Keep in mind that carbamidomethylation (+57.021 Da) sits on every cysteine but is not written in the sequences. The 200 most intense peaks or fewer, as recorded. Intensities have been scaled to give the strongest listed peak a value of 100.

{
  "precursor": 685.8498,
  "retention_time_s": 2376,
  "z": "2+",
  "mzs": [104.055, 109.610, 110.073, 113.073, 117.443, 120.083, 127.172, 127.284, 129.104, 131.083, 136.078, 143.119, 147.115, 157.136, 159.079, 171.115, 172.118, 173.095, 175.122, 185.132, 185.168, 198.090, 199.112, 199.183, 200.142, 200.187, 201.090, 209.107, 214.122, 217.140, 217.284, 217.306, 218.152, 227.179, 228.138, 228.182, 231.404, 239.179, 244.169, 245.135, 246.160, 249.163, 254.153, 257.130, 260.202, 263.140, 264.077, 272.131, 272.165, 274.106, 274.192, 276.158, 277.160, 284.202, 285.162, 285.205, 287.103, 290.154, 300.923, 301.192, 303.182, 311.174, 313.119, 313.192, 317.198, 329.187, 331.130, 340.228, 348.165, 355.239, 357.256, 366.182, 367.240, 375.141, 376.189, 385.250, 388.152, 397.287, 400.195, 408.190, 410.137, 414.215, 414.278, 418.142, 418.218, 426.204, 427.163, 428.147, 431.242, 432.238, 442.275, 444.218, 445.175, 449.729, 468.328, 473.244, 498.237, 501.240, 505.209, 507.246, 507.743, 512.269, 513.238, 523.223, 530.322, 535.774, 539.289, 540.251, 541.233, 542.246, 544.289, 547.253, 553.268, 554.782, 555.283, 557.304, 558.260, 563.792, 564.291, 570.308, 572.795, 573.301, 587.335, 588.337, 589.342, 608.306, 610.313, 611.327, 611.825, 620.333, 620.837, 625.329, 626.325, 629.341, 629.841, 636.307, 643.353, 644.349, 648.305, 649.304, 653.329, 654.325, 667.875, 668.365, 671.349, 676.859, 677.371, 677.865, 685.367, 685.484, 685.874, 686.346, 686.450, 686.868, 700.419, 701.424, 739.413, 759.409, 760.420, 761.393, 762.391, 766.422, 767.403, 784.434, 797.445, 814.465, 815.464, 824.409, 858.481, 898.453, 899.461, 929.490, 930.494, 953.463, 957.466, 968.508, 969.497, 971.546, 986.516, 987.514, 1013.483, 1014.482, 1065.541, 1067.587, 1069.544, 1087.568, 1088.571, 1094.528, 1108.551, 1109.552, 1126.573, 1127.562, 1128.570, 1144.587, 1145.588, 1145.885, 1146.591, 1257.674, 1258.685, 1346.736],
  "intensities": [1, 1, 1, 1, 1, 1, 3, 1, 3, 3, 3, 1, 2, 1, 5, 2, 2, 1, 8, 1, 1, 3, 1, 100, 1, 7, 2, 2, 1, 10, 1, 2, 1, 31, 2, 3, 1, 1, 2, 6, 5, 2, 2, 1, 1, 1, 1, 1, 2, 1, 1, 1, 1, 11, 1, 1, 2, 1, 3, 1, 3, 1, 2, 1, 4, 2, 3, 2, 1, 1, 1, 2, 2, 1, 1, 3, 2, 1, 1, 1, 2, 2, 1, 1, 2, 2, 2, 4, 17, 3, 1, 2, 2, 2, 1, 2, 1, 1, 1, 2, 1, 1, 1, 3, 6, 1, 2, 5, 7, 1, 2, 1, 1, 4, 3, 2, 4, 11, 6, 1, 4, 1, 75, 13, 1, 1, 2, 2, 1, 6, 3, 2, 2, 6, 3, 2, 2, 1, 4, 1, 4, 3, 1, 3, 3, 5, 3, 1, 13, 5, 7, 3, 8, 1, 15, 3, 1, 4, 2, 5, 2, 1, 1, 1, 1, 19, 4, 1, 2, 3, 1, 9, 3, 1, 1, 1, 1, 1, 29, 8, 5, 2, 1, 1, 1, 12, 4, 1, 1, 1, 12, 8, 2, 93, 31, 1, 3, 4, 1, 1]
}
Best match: MILN[Deamidated]HLTDEQR
How sure: highly likely, 90%
Modified residues: deamidation on N4
Elemental formula: C57H95N17O20S
Intensity explained: 13%
Bond coverage: 9 of 10
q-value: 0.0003
Source protein: Probable DNA-directed RNA polymerase subunit delta (rpoE, A0A1D2LST6)
Protein positions: 1-11
Organism: Brochothrix thermosphacta
Residues whose order the peaks leave open: D8-E9
Matched peaks: 175.122 y1, 303.182 y2, 547.253 y4, 648.305 y5, 761.393 y6, 898.453 y7, 449.729 y7^2+, 1013.483 y8, 507.246 y8^2+, 1126.573 y9, 563.792 y9^2+, 620.333 y10^2+, 245.135 b2, 610.313 b5, 414.215 y3-H2O, 498.237 y8-H2O^2+, 1108.551 y9-H2O, 554.782 y9-H2O^2+, 611.327 y10-H2O^2+, 217.140 a2, 104.055 Imm-M, 110.073 Imm-H, 507.743 y8^2+ isotope, 555.283 y9-H2O^2+ isotope, 564.291 y9^2+ isotope, 611.825 y10-H2O^2+ isotope, 620.837 y10^2+ isotope, 649.304 y5 isotope, 762.391 y6 isotope, 899.461 y7 isotope, 1014.482 y8 isotope, 1109.552 y9-H2O isotope

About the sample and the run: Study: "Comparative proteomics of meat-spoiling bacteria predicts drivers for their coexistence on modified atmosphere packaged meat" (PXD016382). Enzyme: trypsin. The peptide ions were fragmented by HCD; the mass spectrometer was Q Exactive HF-X.